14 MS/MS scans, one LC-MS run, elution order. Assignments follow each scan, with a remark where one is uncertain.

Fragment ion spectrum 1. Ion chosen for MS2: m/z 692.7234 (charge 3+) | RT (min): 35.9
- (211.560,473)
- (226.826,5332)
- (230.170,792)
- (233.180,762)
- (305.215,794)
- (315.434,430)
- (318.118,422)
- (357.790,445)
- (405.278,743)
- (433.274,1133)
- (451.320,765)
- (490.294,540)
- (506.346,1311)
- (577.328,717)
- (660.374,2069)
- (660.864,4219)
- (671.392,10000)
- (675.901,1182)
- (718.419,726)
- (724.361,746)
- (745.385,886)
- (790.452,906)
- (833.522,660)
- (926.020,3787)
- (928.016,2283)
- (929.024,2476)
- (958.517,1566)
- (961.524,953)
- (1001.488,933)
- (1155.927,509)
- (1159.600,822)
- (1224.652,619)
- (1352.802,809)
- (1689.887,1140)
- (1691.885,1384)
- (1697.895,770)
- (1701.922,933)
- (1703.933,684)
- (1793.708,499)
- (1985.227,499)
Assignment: (tmtpro)-QGSM(ox)PEDQK(tmtpro)K(tmtpro)
How sure: 0.90
Formula: C70[13C]21H153N17[15N]6O28S
Labelled peaks: 305.215 cleaved tag, 405.278 a1+, 433.274 b1+, 451.320 y1+, 490.294 b2+, 506.346 y3++, 577.328 b3+, 671.392 precursor-CH4SO+++, 724.361 b4+, 1001.488 b7-CH4SO+, 1352.802 y6+

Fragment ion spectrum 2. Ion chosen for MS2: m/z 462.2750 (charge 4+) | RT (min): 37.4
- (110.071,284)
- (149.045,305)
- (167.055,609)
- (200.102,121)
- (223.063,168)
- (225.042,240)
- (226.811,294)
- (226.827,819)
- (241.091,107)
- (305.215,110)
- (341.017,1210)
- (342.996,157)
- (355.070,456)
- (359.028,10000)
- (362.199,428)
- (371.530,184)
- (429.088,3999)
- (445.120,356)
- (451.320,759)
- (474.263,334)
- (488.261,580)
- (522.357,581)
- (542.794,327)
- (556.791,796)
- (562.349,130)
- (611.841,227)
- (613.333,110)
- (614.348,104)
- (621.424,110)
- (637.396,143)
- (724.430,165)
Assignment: (tmtpro)-ERAGQEHLVAK(tmtpro)
How sure: 0.85
Formula: C68[13C]14H138N20[15N]4O23
Labelled peaks: 110.071 imm. H, 305.215 cleaved tag, 371.530 b7+++, 451.320 y1+, 488.261 b6++, 522.357 y2+, 556.791 b7++, 613.333 b8++, 621.424 y3+

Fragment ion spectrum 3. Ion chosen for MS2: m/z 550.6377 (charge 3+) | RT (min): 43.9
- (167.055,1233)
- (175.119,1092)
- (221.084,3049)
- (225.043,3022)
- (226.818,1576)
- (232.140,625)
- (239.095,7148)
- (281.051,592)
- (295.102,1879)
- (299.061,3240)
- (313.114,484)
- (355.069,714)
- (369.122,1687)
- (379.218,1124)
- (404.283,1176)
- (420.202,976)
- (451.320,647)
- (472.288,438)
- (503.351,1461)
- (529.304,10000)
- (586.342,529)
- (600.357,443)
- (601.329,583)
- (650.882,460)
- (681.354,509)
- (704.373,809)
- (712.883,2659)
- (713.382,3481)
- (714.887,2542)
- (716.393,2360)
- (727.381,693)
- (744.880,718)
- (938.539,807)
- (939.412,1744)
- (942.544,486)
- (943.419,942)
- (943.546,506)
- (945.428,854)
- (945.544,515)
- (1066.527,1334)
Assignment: (tmtpro)-VVPNDREITM(ox)R
How sure: 0.90
Formula: C63[13C]7H121N19[15N]2O22S
Labelled peaks: 175.119 y1+, 404.283 b1+, 472.288 y4-CH4SO+, 503.351 b2+, 529.304 precursor-CH4SO+++, 601.329 y5-CH4SO+

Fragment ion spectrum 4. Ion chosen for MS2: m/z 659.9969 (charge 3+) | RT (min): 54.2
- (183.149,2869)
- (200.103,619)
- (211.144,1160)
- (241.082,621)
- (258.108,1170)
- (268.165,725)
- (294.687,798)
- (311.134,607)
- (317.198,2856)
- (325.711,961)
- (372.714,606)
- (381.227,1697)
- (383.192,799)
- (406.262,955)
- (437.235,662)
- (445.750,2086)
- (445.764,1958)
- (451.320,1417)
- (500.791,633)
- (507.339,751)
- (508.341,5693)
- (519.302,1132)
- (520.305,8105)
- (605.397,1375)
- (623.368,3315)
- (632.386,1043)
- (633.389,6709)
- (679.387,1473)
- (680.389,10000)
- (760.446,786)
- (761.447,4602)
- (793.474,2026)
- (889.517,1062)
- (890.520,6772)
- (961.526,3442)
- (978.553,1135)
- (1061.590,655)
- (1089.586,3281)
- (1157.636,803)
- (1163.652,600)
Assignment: (tmtpro)-NQDLGPFISHEM(ox)NR
How sure: 0.60
Labelled peaks: none

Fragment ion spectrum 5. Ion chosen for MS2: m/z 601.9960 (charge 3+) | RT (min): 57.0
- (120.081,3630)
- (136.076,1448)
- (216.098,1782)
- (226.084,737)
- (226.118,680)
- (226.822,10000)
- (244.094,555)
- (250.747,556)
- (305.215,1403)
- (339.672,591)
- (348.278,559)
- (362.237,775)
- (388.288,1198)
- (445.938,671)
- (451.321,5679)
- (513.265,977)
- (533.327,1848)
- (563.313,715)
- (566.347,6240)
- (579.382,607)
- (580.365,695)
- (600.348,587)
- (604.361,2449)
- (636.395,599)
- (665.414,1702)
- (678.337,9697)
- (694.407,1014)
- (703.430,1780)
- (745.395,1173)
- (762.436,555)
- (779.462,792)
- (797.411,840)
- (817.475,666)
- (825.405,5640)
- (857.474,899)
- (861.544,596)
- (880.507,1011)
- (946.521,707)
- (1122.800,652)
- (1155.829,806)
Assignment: (tmtpro)-GSNDFVTNVDK(tmtpro)
How sure: 0.99
Formula: C66[13C]14H128N16[15N]4O26
Labelled peaks: 120.081 imm. F, 216.098 internal TN, 305.215 cleaved tag, 362.237 b1+, 451.321 y1+, 563.313 b3+, 566.347 y2+, 665.414 y3+, 678.337 b4+, 762.436 y4-NH3+, 779.462 y4+, 797.411 a5+, 825.405 b5+, 880.507 y5+

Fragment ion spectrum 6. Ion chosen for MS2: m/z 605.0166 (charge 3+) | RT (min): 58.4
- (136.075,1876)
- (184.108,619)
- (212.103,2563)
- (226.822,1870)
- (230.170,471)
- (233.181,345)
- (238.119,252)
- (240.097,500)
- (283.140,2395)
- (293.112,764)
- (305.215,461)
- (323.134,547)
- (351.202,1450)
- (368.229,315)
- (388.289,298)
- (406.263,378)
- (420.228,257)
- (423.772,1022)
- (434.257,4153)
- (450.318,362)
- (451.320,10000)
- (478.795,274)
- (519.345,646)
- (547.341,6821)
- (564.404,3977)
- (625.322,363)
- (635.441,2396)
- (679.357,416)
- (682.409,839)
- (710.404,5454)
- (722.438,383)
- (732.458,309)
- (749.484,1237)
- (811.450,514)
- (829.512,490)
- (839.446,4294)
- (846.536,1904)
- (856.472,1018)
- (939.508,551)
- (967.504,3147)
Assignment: (tmtpro)-EIYEQPNAIK(tmtpro)
How sure: 0.99
Formula: C70[13C]14H135N15[15N]4O24
Labelled peaks: 136.075 imm. Y, 184.108 internal PN-CO, 212.103 internal PN, 283.140 internal PNA, 293.112 internal YE, 305.215 cleaved tag, 406.263 a1+, 423.772 y5++, 434.257 b1+, 451.320 y1+, 519.345 a2+, 547.341 b2+, 564.404 y2+, 635.441 y3+, 682.409 a3+, 710.404 b3+, 732.458 y4-NH3+, 749.484 y4+, 811.450 a4+, 829.512 y5-NH3+, 839.446 b4+, 846.536 y5+, 939.508 a5+, 967.504 b5+

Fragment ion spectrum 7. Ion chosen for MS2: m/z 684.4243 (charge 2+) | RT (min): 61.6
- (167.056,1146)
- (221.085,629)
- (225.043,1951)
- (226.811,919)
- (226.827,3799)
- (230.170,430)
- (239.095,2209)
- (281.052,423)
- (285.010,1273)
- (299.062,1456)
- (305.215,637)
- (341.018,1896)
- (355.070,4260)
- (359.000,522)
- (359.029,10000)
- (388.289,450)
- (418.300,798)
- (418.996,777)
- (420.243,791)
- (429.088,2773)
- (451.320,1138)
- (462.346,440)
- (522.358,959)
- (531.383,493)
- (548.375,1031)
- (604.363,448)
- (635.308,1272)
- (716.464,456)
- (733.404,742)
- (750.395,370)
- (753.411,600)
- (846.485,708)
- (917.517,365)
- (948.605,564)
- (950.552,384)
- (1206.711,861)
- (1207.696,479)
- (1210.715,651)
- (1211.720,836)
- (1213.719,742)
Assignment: (tmtpro)-DIAELAK(tmtpro)
How sure: 0.75
Labelled peaks: 305.215 cleaved tag, 420.243 b1+, 451.320 y1+, 522.358 y2+, 604.363 b3+, 733.404 b4+, 846.485 b5+, 917.517 b6+, 948.605 y6+

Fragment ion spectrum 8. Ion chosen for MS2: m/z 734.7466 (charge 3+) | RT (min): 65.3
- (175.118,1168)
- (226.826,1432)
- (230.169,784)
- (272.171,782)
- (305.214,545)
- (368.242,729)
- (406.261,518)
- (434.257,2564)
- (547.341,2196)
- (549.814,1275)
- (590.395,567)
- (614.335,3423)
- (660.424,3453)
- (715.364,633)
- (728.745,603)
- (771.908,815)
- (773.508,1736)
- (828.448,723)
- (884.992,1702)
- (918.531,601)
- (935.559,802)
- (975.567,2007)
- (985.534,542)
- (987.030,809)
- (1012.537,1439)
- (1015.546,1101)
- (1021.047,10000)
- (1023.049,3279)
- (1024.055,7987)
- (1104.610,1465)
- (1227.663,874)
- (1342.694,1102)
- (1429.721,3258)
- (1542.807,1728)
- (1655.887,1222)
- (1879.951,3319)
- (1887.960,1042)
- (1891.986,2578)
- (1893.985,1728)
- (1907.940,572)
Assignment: (tmtpro)-ELLLSDEYAEQK(tmtpro)R
How sure: 0.99
Formula: C85[13C]14H162N20[15N]4O31
Labelled peaks: 175.118 y1+, 305.214 cleaved tag, 368.242 y3++, 406.261 a1+, 434.257 b1+, 547.341 b2+, 549.814 y6++, 590.395 y2-NH3+, 614.335 y7++, 660.424 b3+, 715.364 y9++, 728.745 precursor-H2O+++, 771.908 y10++, 773.508 b4+, 828.448 y11++, 884.992 y12++, 918.531 y5-NH3+, 935.559 y5+, 975.567 b6+, 1104.610 b7+, 1227.663 y7+, 1342.694 y8+, 1429.721 y9+, 1542.807 y10+, 1655.887 y11+

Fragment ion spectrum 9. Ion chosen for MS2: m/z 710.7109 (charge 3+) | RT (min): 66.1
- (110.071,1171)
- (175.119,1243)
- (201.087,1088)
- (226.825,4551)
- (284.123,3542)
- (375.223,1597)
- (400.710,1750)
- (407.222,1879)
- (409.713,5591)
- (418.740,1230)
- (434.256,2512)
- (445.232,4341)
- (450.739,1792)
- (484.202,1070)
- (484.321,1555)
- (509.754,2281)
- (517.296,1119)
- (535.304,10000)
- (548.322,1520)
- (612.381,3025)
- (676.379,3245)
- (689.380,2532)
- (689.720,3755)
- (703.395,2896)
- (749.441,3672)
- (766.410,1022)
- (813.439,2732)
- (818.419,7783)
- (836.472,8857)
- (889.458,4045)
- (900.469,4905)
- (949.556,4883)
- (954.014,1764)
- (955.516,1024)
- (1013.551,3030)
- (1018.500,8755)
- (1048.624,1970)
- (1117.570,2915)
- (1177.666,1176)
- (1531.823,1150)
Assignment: (tmtpro)-ETPADAEVISHQLM(ox)LR
How sure: 0.99
Formula: C85[13C]7H153N23[15N]2O30S
Labelled peaks: 110.071 imm. H, 175.119 y1+, 201.087 internal AE, 284.123 internal PAD, 375.223 y6-CH4SO++, 407.222 y6++, 418.740 y7-CH4SO++, 434.256 b1+, 450.739 y7++, 484.202 internal PADAE, 484.321 y4-CH4SO+, 517.296 b2-H2O+, 535.304 b2+, 548.322 y4+, 612.381 y5-CH4SO+, 676.379 y5+, 689.380 precursor-CH4SO+++, 689.720 precursor-CH4SO+++ 13C, 703.395 b4+, 749.441 y6-CH4SO+, 813.439 y6+, 818.419 b5+, 836.472 y7-CH4SO+, 889.458 b6+, 900.469 y7+, 949.556 y8-CH4SO+, 1013.551 y8+, 1018.500 b7+, 1048.624 y9-CH4SO+, 1117.570 b8+, 1177.666 y10-CH4SO+, 1531.823 y14-CH4SO+

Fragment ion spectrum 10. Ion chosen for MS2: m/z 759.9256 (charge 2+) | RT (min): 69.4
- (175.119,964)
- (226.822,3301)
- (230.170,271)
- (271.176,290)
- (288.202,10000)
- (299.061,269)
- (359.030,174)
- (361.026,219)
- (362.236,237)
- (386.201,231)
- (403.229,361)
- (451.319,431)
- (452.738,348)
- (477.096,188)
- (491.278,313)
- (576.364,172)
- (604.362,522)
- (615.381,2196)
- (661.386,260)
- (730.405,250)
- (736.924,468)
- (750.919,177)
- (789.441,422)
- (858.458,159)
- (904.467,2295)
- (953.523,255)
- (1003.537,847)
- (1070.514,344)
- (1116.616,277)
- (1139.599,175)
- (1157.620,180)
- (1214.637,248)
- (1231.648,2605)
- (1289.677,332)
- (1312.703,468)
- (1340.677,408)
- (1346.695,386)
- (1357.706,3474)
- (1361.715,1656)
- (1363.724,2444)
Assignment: (tmtpro)-IENQIVDDLR
How sure: 0.80
Labelled peaks: 175.119 y1+, 271.176 y2-NH3+, 288.202 y2+, 386.201 y3-NH3+, 403.229 y3+, 661.386 b3+, 730.405 y6+, 750.919 precursor-H2O++, 789.441 b4+, 858.458 y7+, 1116.616 b7+, 1231.648 b8+

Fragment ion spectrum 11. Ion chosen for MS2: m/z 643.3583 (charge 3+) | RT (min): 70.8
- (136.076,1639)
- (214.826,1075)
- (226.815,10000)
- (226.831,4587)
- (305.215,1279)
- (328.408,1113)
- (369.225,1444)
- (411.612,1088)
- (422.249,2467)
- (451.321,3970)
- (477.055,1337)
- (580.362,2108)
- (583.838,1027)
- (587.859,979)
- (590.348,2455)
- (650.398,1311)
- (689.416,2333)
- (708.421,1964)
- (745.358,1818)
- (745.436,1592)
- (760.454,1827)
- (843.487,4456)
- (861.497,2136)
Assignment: (tmtpro)-LGDVATVEMGAEK(tmtpro)
How sure: 0.95
Formula: C71[13C]14H144N16[15N]4O27S
Labelled peaks: 305.215 cleaved tag, 451.321 y1+, 580.362 y2+, 590.348 b3+, 689.416 b4+, 708.421 y4+, 760.454 b5+, 843.487 b6-H2O+, 861.497 b6+

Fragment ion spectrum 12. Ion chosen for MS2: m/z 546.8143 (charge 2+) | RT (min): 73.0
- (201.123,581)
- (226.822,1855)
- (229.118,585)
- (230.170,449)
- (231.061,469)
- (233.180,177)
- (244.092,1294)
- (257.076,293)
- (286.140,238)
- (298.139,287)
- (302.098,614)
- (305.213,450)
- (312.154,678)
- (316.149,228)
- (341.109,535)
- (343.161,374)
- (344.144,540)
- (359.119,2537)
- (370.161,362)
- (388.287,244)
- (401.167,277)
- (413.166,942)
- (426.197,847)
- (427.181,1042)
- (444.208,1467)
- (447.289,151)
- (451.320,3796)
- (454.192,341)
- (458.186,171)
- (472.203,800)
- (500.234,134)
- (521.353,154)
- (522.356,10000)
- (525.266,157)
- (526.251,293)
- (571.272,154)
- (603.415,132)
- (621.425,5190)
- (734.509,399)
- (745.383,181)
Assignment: (ac)-NISDVAK(tmtpro)
How sure: 0.30
Labelled peaks: 201.123 internal IS, 286.140 internal DVA, 298.139 internal ISD-H2O, 305.213 cleaved tag, 316.149 internal ISD, 444.208 a4+, 451.320 y1+, 454.192 b4-H2O+, 472.203 b4+, 522.356 y2+, 571.272 b5+, 603.415 y3-H2O+, 621.425 y3+

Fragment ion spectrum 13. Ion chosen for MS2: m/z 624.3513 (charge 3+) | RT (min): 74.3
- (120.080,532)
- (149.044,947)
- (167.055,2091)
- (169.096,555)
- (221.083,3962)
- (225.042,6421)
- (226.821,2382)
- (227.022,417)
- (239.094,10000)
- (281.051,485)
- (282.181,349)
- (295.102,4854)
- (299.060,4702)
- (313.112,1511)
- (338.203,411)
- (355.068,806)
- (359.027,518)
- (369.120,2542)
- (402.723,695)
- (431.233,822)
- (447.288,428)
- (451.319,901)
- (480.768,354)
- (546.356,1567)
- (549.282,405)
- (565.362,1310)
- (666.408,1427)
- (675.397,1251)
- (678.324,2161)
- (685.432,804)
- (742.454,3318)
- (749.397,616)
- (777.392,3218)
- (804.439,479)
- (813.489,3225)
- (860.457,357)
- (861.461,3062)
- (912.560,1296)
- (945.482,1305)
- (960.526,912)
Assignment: (tmtpro)-DEEVPALFTNK(tmtpro)
How sure: 0.99
Formula: C72[13C]14H137N15[15N]4O26
Labelled peaks: 120.080 imm. F, 451.319 y1+, 549.282 b2+, 565.362 y2+, 666.408 y3+, 678.324 b3+, 749.397 a4+, 777.392 b4+, 945.482 b6+

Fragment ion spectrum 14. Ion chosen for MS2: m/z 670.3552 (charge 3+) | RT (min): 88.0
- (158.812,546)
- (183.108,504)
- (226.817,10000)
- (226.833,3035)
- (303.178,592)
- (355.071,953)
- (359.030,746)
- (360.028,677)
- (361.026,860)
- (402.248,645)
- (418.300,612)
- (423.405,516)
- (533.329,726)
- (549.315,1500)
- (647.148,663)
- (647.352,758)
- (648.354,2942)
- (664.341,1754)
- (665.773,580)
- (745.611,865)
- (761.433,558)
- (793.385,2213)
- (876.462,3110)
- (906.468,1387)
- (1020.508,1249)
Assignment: (tmtpro)-IDDIDLNLEDFVQR
How sure: 0.99
Formula: C82[13C]7H142N20[15N]2O30
Labelled peaks: 303.178 y2+, 402.248 y3+, 418.300 b1+, 533.329 b2+, 549.315 y4+, 648.354 b3+, 664.341 y5+, 761.433 b4+, 793.385 y6+, 876.462 b5+, 906.468 y7+, 1020.508 y8+

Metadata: The proteins were cleaved with trypsin. Which instrument? Orbitrap Fusion Lumos.